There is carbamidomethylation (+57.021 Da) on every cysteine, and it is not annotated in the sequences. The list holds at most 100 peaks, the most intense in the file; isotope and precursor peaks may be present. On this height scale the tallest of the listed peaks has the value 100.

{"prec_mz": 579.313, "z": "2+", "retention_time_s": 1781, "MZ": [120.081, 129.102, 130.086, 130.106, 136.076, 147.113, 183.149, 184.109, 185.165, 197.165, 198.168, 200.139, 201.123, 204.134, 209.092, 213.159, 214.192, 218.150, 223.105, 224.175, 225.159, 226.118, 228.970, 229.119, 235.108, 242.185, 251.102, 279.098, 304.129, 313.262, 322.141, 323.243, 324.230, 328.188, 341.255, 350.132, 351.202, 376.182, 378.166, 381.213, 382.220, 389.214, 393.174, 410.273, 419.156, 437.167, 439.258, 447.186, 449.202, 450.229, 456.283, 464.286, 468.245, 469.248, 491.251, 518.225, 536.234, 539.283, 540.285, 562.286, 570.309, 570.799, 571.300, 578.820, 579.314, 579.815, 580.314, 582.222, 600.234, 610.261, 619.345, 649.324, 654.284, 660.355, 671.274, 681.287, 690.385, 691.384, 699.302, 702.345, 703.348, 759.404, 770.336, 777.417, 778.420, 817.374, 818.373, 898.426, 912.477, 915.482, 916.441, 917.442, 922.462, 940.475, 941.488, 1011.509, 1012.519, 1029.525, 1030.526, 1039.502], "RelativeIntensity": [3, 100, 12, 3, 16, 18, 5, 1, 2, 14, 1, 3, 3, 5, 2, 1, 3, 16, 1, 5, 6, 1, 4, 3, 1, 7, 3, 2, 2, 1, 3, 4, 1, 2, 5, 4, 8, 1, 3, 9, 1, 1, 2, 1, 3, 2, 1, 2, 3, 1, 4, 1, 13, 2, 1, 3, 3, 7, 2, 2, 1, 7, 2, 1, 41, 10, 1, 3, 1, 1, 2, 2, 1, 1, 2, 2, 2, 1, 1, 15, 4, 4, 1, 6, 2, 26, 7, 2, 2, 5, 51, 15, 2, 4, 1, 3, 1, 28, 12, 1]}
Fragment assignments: 129.102 = y1-H2O, 916.441 = y8, 579.314 = prec++, 1029.525 = y9, 817.374 = y7, 147.113 = y1, 136.076 = immonium Y, 218.150 = y2, 702.345 = y6, 917.442 = y8 isotope, 468.245 = y4, 1030.526 = y9 isotope, 130.086 = y1-NH3, 579.815 = prec++ isotope, 381.213 = y3, 818.373 = y7 isotope, 539.283 = y5, 242.185 = b2, 570.799 = prec-NH3++, 225.159 = b2-NH3, 777.417 = b7, 224.175 = b2-H2O, 341.255 = b3, 940.475 = b8, 456.283 = b4, 323.243 = b3-H2O, 759.404 = b7-H2O, 350.132 = int DYA, 703.348 = y6 isotope, 201.123 = y2-NH3, 130.106 = y1-H2O isotope, 1011.509 = b9, 200.139 = y2-H2O, 214.192 = a2, 378.166 = int VDY, 322.141 = int YAS, 251.102 = int SY, 449.202 = int VDYA, 690.385 = b6, 912.477 = a8, 437.167 = int DYAS, 571.300 = prec-NH3++ isotope, 328.188 = int LVD, 393.174 = int ASYA, 469.248 = y4 isotope, 304.129 = int YAS-H2O, 279.098 = int DY, 540.285 = y5 isotope, 619.345 = b5, 185.165 = int LV-CO, 778.420 = b7 isotope, 922.462 = b8-H2O, 898.426 = y8-H2O, 1012.519 = b9 isotope, 313.262 = a3, 324.230 = b3-NH3, 235.108 = int YA, 213.159 = int LV, 491.251 = int LVDY, 691.384 = b6 isotope, 439.258 = b4-NH3, 389.214 = b7++, 580.314 = prec++ 2nd isotope, 570.309 = prec-H2O++
Proposed sequence: KLVDYASYAK - 99%
PTMs: none | Chemical formula: C54H84N12O16 | Calculated monoisotopic mass: 1156.6128 Da | Cleavages seen: 9 of 9 | Order not fixed by the main ion series: none

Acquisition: The protease here was trypsin. Fragmentation by HCD; spectra measured on Orbitrap Exploris 480.